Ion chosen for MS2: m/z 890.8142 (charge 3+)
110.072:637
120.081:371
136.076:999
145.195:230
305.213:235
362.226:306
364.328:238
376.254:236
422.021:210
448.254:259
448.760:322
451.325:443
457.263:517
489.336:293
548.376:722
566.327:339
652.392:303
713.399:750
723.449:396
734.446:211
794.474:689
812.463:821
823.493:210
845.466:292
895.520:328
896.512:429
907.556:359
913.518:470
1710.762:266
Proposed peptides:
#1 (tmtpro)-ALYAAILEYEQDHDWPK(tmtpro) [confident]
Elemental formula: C112[13C]14H186N24[15N]4O35 | Theoretical neutral mass: 2669.3986 Da | Precursor mass error: +8.3 ppm | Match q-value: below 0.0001 | Taxon: Mus musculus | Neutral mass: 2669.421 Da | Residues whose order the peaks leave open: L7-D14
Fragment ions: 110.072 -> immonium H; 136.076 -> immonium Y; 305.213 -> cleaved tag; 376.254 -> b1; 451.325 -> y1; 489.336 -> b2; 548.376 -> y2; 652.392 -> b3; 723.449 -> b4; 734.446 -> y3; 794.474 -> b5; 907.556 -> b6

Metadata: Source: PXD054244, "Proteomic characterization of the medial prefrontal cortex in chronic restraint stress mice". Organism(s): Mus musculus. Proteins were cut into peptides with trypsin. For these measurements the instrument was Orbitrap Fusion Lumos.